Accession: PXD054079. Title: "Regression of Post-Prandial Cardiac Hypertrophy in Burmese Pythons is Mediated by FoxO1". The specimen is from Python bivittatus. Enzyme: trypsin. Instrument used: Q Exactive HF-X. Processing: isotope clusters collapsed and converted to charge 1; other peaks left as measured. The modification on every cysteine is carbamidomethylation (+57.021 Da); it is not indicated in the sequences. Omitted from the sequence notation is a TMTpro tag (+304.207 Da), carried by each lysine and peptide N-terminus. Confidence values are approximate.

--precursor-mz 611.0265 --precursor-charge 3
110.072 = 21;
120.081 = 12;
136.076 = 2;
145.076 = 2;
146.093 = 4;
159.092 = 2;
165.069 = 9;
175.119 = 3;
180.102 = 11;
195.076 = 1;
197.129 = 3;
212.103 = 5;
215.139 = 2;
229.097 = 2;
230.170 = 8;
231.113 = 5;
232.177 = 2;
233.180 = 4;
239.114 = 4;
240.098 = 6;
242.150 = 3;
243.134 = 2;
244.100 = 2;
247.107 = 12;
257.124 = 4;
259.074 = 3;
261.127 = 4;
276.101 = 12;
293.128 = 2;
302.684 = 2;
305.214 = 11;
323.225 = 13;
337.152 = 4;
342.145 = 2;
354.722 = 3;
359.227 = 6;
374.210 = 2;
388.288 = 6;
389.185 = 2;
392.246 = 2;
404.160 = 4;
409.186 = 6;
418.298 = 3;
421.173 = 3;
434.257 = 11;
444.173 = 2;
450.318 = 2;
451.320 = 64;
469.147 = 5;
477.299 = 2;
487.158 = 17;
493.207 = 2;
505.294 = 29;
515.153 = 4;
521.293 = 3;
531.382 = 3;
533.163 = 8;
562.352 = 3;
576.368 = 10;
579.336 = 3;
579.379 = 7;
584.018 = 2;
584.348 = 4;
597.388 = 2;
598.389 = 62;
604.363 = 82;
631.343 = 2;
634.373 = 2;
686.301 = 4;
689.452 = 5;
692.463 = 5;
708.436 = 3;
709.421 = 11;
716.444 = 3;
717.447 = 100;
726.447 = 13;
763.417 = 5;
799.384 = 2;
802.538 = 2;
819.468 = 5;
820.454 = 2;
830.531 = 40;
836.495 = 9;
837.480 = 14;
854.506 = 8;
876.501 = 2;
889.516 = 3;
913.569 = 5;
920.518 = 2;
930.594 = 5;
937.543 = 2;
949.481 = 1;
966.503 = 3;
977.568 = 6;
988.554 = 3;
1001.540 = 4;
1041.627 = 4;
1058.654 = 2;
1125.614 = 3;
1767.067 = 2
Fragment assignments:
451.32	y(1)
598.39	y(2)
726.45	y(3)
854.51	y(4)
1001.54	y(5)
434.26	b(1)
505.29	b(2)
604.36	b(3)
717.45	b(4)
830.53	b(5)
977.57	b(6)
708.44	y(3)-H2O
709.42	y(3)-NH3
836.50	y(4)-H2O
837.48	y(4)-NH3
937.54	y(5)-CH4SO
913.57	b(6)-CH4SO
1041.63	b(7)-CH4SO
477.30	a(2)
576.37	a(3)
689.45	a(4)
802.54	a(5)
257.12	int. QQ
261.13	int. LM(+15.99)
276.10	int. M(+15.99)Q
374.21	int. LLM(+15.99)
389.19	int. LM(+15.99)Q
404.16	int. M(+15.99)QQ
120.08	imm F
305.21	intact tag
Shortlist:
1. EAVLLM(+15.99)QQFK - confident, 99%
Calculated monoisotopic mass: 1830.0570 Da; Mass error: +0.3 ppm; Explained intensity: 65%; Bonds covered: 9 of 9; Organism: Python bivittatus; Precursor neutral mass: 1830.058 Da